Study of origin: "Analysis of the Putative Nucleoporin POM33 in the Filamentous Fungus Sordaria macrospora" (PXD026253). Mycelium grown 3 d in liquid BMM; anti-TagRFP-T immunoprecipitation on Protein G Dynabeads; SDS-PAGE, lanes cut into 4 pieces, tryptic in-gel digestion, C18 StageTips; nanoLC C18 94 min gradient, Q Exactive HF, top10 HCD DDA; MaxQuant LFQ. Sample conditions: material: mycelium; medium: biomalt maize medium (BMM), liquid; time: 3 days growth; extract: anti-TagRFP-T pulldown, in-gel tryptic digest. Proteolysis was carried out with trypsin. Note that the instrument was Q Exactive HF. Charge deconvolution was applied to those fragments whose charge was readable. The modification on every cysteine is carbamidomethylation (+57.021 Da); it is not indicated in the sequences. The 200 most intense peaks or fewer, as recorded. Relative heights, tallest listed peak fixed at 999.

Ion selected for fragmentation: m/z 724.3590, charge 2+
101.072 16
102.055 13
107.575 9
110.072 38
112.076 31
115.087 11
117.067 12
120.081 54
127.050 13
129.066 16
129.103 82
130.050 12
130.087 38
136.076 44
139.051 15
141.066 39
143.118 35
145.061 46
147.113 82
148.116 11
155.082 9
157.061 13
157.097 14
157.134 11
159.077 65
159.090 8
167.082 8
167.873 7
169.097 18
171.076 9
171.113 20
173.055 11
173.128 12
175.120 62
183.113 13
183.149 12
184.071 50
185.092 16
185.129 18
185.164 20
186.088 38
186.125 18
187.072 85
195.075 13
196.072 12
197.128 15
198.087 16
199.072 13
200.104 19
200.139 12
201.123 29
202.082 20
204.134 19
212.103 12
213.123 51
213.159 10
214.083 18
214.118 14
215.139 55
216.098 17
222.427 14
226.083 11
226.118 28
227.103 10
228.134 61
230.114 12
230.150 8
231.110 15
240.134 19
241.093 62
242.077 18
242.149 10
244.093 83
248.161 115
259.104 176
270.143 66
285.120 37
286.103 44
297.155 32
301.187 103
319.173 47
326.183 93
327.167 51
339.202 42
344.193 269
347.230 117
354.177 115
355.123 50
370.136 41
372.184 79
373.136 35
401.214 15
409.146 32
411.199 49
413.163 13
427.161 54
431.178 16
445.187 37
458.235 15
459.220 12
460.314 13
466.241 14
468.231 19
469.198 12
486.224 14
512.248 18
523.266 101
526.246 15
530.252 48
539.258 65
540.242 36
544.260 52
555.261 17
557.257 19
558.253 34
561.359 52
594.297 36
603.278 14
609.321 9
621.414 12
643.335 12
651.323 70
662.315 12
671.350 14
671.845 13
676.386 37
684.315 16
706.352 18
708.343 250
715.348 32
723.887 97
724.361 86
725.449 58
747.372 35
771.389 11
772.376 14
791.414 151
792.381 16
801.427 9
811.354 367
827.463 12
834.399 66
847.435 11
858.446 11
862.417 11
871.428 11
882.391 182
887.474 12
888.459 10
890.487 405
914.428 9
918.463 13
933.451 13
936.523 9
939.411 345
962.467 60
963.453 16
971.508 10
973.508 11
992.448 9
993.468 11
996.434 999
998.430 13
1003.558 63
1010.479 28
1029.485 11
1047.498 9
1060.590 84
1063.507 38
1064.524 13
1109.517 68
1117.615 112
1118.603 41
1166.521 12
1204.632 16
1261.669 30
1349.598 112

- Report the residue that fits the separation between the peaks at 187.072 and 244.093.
  A residue mass of 57.021, that of glycine (G), matches the observed gap of 57.021.

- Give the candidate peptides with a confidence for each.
  ADGSGGIVDDTIVTK
Match confidence: very likely

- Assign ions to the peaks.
  890.487 y8, 259.104 internal-GSGG, 791.414 y7, 347.230 y3, 248.161 y2, 1117.615 y11, 187.072 b2, 1060.590 y10, 244.093 b3, 129.103 y1-H2O, 147.113 y1, 159.077 a2, 1003.558 y9, 228.134 internal-GGI, 427.161 b6-H2O, 561.359 y5, 184.071 internal-GSG-H2O, 370.136 b5-H2O, 130.087 y1-NH3, 676.386 y6, 540.242 b7-H2O, 558.253 b7, 1261.669 y13, 202.082 internal-GSG, 216.098 a3, 431.178 internal-VDDT, 1204.632 y12, 460.314 y4, 148.116 y1 iso1, 226.083 b3-H2O, 230.150 y2-H2O